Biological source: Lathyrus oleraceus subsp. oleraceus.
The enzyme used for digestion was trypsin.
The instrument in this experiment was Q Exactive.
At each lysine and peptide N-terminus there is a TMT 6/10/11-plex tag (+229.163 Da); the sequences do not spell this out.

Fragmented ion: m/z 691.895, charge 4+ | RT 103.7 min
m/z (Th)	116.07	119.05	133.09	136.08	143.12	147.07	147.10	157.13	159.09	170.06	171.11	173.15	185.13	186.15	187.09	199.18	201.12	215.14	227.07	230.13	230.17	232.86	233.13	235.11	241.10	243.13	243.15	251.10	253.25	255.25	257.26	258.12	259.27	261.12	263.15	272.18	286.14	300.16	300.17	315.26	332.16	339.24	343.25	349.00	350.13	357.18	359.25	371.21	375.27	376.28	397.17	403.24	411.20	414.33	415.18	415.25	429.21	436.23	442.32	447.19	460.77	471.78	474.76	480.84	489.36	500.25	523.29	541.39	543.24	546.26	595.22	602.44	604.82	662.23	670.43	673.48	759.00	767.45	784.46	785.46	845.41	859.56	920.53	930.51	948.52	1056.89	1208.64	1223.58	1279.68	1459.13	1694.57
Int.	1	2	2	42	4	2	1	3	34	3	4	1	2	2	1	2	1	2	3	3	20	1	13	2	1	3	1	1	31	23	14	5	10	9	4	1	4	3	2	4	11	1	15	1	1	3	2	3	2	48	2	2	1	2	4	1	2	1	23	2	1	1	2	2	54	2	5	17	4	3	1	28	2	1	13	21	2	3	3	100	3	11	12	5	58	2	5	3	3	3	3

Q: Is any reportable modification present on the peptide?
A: No, there is none to report.

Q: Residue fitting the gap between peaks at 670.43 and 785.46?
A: The spacing of 115.03 matches aspartate (D), whose residue mass is 115.03.

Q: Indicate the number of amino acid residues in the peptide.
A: Peptide length = 20 residues.

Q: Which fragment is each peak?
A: 376.28 -> y1, 489.36 -> y2, 602.44 -> y3, 673.48 -> y4, 859.56 -> y5, 343.25 -> b1, 442.32 -> b2, 541.39 -> b3, 670.43 -> b4, 785.46 -> b5, 948.52 -> b6, 1208.64 -> b8, 1279.68 -> b9, 359.25 -> y1-17, 767.45 -> b5-18, 930.51 -> b6-18, 315.26 -> a1, 414.33 -> a2, 920.53 -> a6, 143.12 -> int AV-28, 157.13 -> int AI-28, 171.11 -> int AV, 185.13 -> int AI, 215.14 -> int LE-28, 230.13 -> int WA-28, 233.13 -> int YP-28, 235.11 -> int YA, 243.13 -> int LE, 258.12 -> int WA, 261.12 -> int YP, 272.18 -> int IW-28, 286.14 -> int AVD, 300.16 -> int GLE, 300.17 -> int IW, 332.16 -> int PYA, 371.21 -> int IWA, 411.20 -> int EIW-18, 415.18 -> int DGLE, 429.21 -> int EIW, 500.25 -> int EIWA, 546.26 -> int PYAVD, 136.08 -> imm. Y, 159.09 -> imm. W, 230.17 -> cleaved tag

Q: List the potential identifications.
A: LVVEDYPYAVDGLEIWAIIK
ID confidence: 0.99

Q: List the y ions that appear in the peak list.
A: y1, y2, y3, y4 and y5.

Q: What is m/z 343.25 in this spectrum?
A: The ion at m/z 343.25 is b1, corresponding to the first residue (L), charge 1+.